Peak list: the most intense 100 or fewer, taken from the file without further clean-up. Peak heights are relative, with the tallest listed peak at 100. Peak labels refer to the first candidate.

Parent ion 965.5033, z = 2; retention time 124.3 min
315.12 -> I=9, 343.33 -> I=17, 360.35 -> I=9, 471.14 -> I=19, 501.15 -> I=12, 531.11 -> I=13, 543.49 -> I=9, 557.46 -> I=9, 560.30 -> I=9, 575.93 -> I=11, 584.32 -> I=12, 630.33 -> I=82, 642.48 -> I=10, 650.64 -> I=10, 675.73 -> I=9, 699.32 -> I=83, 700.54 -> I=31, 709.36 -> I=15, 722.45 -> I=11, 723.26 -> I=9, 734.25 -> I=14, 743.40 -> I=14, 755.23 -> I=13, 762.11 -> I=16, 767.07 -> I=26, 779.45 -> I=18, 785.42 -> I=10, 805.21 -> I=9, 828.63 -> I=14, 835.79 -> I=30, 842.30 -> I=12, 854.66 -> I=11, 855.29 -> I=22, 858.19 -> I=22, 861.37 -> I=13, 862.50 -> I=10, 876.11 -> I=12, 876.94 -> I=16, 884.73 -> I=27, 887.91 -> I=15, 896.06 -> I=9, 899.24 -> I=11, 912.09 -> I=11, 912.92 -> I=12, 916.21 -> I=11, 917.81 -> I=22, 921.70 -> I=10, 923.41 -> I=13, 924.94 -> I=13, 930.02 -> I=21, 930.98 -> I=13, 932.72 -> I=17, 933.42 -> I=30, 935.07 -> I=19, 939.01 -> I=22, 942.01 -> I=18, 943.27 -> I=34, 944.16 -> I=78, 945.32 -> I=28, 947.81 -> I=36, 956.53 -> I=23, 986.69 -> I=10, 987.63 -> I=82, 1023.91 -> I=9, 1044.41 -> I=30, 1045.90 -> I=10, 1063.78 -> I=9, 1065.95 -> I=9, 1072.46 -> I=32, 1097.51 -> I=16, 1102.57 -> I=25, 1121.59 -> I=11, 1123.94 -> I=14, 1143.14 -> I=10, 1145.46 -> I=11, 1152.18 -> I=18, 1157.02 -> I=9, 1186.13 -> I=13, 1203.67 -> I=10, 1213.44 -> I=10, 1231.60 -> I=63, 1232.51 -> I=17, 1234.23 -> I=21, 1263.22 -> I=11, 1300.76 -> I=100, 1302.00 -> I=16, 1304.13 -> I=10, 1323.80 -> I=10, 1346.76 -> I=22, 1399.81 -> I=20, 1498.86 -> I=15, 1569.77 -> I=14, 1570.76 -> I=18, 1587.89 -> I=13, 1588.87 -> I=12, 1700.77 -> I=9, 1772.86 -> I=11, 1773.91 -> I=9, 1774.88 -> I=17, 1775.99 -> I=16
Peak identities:
ion	m/z
y5	531.11
y6	630.33
y9	987.63
y10	1102.57
y11	1231.60
y12	1346.76
y14	1587.89
b1	343.33
b2	471.14
b3	584.32
b4	699.32
b5	828.63
b6	943.27
b7	1072.46
b9	1300.76
b10	1399.81
b11	1498.86
b12	1569.77
y14-NH3	1570.76
a1	315.12
parent-H2O 2+	956.53
y11 M+1	1232.51
y14 M+1	1588.87
Best hit: (+229.16)-LQLDEDELDVVAEGR 99%
Elemental formula: C79[13C]4H137N20[15N]O31
Precursor error: +1.4 ppm
Bond coverage: 11 of 14
From protein: DNA repair protein XRCC1 (PAPYR_3066, A0ABQ8UNQ3)
Protein positions: 2367-2381

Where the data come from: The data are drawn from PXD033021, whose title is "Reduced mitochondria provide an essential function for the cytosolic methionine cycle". The sample was taken from Paratrimastix pyriformis. Experimental condition: material: cells; tmt channels: differential centrifugation subcellular fractions (LOPIT). Digestion enzyme: trypsin. Fragmentation: CID; instrument: Orbitrap Fusion. MS2 resolution: low (0.5 m/z tolerance).